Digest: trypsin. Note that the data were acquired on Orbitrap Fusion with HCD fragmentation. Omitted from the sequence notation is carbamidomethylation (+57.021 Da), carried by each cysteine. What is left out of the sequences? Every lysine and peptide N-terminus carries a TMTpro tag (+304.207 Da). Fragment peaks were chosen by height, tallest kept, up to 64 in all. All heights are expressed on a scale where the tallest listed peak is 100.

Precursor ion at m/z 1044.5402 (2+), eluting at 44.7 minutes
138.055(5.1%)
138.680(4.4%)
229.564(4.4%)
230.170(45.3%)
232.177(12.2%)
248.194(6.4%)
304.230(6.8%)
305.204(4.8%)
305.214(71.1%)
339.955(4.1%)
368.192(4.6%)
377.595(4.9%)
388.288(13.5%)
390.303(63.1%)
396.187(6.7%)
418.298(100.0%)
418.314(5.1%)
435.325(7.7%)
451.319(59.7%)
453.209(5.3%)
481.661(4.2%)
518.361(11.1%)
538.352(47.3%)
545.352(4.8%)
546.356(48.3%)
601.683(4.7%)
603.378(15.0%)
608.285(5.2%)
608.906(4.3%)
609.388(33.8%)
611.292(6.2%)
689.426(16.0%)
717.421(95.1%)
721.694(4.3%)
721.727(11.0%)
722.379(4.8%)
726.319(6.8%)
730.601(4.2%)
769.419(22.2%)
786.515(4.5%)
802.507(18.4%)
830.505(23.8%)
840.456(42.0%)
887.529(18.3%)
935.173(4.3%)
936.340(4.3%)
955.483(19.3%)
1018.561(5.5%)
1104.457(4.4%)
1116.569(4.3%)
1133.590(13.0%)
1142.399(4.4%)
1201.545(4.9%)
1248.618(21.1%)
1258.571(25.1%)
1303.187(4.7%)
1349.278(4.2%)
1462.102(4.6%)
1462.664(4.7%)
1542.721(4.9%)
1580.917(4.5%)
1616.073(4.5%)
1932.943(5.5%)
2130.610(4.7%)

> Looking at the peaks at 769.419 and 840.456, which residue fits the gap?
The gap amounts to 71.037; the matching residue is alanine (A) at residue mass 71.037.

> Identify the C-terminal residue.
Lysine [K].

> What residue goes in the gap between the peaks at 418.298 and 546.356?
The separation is 128.058, consistent with glutamine (Q) at residue mass 128.059.

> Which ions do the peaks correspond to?
y1 +K: 451.319
y2 +S: 538.352
y3 +A: 609.388
y4 +C: 769.419
y5 +A: 840.456
y6 +D: 955.483
y8 +MD: 1201.545
y9 +G: 1258.571
y12 +GNI: 1542.721
b1 +L: 418.298
b2 +Q: 546.356
b3 +G: 603.378
b4 +N: 717.421
b5 +I: 830.505
b6 +G: 887.529
b7 +M: 1018.561
b8 +D: 1133.590
b9 +D: 1248.618
b8-NH3: 1116.569
b11-NH3: 1462.664
a1: 390.303
a2: 518.361
a4: 689.426
a5: 802.507
intact tag: 305.214

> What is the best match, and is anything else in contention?
LQGNIGMDDACASK, high, 99%

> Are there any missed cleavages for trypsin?
Count: 0.